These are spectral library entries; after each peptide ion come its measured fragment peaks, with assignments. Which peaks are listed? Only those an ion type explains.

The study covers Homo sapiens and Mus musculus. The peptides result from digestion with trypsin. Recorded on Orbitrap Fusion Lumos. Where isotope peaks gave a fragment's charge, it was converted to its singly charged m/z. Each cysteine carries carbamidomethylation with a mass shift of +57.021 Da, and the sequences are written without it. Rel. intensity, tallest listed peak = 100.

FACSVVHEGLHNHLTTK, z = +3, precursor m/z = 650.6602
191.118	100	a2
219.113	35	b2
220.075	13	internal CS-CO
230.148	12	y2-H2O
232.075	14	internal AC
237.133	17	internal VH
248.070	16	internal CS
248.161	19	y2
252.109	17	internal HN
329.127	46	internal CSV-H2O
347.137	39	internal CSV
349.208	40	y3
379.147	15	b3
462.293	27	y4
643.835	44	y11²⁺
693.360	18	y12²⁺
713.392	17	y6
866.433	17	y15²⁺
1020.549	44	y9
1131.580	31	y10-H2O
1149.601	30	y10
1286.653	45	y11
1385.740	16	y12
Est. probability: 99%

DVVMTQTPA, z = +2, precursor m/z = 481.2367
101.071	1	immonium Q
169.097	1	y2-H2O
187.108	100	y2
199.108	2	internal TP
212.103	3	internal TQ-H2O
215.103	22	b2
230.114	8	internal TQ
233.096	1	internal MT
270.146	2	y3-H2O
288.156	6	y3
313.152	3	internal TQT-H2O
314.171	14	b3
331.163	7	internal TQT
343.146	3	internal MTQ-H2O
361.155	2	internal MTQ
398.203	2	y4-H2O
445.217	1	b4
462.204	4	internal MTQT
499.251	3	y5-H2O
518.265	1	a5
528.247	2	b5-H2O
546.265	2	b5
630.293	2	y6-H2O
674.320	2	b6
729.364	2	y7-H2O
Est. probability: 99%

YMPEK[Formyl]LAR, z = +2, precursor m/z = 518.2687
102.055	1	immonium E
136.075	8	immonium Y
158.093	2	y1-NH3
175.119	11	y1
199.107	3	internal PE-CO
227.103	2	internal PE
246.154	2	y2
267.116	21	a2
295.112	2	b2
341.217	2	internal K[Formyl]LA
359.239	2	y3
383.192	5	internal PEK[Formyl]
496.275	3	internal PEK[Formyl]L
515.329	11	y4
644.370	13	y5
741.423	100	y6
Est. probability: 90%

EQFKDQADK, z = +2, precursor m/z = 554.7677
120.081	30	immonium F
129.102	86	y1-H2O
130.086	34	y1-NH3
147.113	56	y1
240.098	47	b2-H2O
241.083	10	b2-NH3
244.130	10	y2-H2O
258.109	27	b2
262.141	37	y2
315.131	10	internal DQA
333.178	19	y3
372.188	7	internal KDQ
391.199	8	internal FKD
443.227	16	y4-H2O
444.212	23	y4-NH3
461.236	25	y4
481.242	11	y8-H2O²⁺
545.769	51	precursor-H2O²⁺
558.254	13	y5-H2O
576.264	64	y5
630.290	31	b5-H2O
704.359	42	y6
758.348	10	b6-H2O
851.427	100	y7
944.416	13	b8-H2O
962.462	23	y8-NH3
Est. probability: 99%